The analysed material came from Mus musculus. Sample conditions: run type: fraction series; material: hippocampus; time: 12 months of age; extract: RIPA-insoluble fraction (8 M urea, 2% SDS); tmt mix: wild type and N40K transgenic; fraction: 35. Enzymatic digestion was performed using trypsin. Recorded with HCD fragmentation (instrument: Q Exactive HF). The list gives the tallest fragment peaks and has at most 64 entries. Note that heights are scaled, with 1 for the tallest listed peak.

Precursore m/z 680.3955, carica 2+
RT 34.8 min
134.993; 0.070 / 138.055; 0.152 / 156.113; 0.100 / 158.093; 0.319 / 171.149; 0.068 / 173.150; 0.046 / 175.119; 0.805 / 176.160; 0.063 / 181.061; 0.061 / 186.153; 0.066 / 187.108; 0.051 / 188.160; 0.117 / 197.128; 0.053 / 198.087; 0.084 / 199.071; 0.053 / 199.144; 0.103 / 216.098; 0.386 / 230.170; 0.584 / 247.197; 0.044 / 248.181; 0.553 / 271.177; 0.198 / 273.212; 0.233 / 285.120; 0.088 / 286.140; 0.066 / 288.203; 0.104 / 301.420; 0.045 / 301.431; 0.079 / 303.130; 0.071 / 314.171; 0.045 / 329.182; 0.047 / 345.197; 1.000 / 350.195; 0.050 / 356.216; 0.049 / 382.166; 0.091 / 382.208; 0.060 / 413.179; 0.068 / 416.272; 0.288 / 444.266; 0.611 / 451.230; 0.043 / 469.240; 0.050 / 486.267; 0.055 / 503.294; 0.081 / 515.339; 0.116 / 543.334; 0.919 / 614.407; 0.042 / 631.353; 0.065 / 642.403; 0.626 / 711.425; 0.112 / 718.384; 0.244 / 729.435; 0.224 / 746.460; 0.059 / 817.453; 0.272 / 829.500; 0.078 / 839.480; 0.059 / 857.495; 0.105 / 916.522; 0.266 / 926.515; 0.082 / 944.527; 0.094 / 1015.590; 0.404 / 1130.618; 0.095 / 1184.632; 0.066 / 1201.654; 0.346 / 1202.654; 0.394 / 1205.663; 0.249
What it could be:
1. [+229.1629]-DVVVSQSQLR: high
PTMs: a TMT 6/10/11-plex tag on the N-terminus | Chemical formula: C55[13C]4H103N16[15N]O19 | Theoretical neutral mass: 1358.7721 Da | Precursor error: +3.2 ppm | Intensity explained: 71% | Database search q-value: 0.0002 | From protein: Cytosolic 5'-nucleotidase 1A (Nt5c1a, A3KFX0) | Neutral mass: 1358.776 Da
Fragment annotation:
mz,ion
175.119,y1 +R
288.203,y2 +L
503.294,y4 +SQ
631.353,y5 +Q
718.384,y6 +S
817.453,y7 +V
916.522,y8 +V
1015.590,y9 +V
345.197,b1 +[+229.1629]-D
444.266,b2 +V
543.334,b3 +V
642.403,b4 +V
729.435,b5 +S
857.495,b6 +Q
944.527,b7 +S
158.093,y1-NH3
271.177,y2-NH3
486.267,y4-NH3
711.425,b5-H2O
839.480,b6-H2O
926.515,b7-H2O
416.272,a2
515.339,a3
614.407,a4
829.500,a6
171.149,VV-CO internal
187.108,VS internal
198.087,SQ-H2O internal
199.144,VV internal
216.098,SQ internal
285.120,SQS-H2O internal
303.130,SQS internal
329.182,SQL internal
230.170,intact tag